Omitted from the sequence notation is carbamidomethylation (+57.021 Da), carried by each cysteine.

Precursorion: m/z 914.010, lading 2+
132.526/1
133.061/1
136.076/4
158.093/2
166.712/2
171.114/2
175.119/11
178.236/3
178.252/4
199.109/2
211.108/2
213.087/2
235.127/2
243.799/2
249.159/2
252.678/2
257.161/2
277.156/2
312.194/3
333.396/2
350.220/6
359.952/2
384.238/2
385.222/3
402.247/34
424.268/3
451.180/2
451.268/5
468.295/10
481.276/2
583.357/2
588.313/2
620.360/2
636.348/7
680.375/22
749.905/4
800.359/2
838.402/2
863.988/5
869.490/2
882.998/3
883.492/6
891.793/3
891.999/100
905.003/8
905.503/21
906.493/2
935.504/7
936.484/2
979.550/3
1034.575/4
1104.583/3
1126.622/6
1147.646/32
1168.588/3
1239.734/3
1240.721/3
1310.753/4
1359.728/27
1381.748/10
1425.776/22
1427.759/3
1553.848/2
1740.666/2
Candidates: {"TPIRPDLVSFIADQVR": 0.99}
PTMs: none
Molecular formula: C82H135N23O24
Theoretical neutral mass: 1826.0050 Da
Intensity explained: 55%
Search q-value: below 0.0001
Observed mass: 1826.005 Da
Assignments:
- y1 +R, 175.119
- y3 +QV, 402.247
- y5 +AD, 588.313
- y8 +SFI, 935.504
- y9 +V, 1034.575
- y10 +L, 1147.646
- y12 +PD, 1359.728
- b2 +TP, 199.109
- b3 +I, 312.194
- b4 +R, 468.295
- b6 +PD, 680.375
- b9 +LVS, 979.550
- b10 +F, 1126.622
- b11 +I, 1239.734
- b11++, 620.360
- b12 +A, 1310.753
- b13 +D, 1425.776
- b14 +Q, 1553.848
- y1-NH3, 158.093
- y2-NH3, 257.161
- y3-H2O, 384.238
- y3-NH3, 385.222
- y13-NH3++, 749.905
- b4-NH3, 451.268
- b9-H2O++, 481.276
- a2, 171.114
- precursor-H2O++, 905.003
- precursor-NH3++, 905.503
- int PD, 213.087

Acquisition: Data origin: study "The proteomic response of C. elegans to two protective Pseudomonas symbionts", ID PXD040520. Organism of origin: Caenorhabditis elegans. The study asks how two protective Pseudomonas isolates from the natural C. elegans microbiota change the host proteome. Wild-type worms were raised on peptone-free medium plates with lawns of P. lurida MYb11, P. fluorescens MYb115 or the control E. coli OP50, and were harvested as young adults, with four biological replicates per diet. Experimental condition: material: whole body; genotype: wild type; treatment: Escherichia coli OP50 (control); time: 12 h post L4 (young adult); medium: peptone-free medium plates. Protein digestion was performed with trypsin. Run on Orbitrap Fusion Lumos, fragmented with HCD.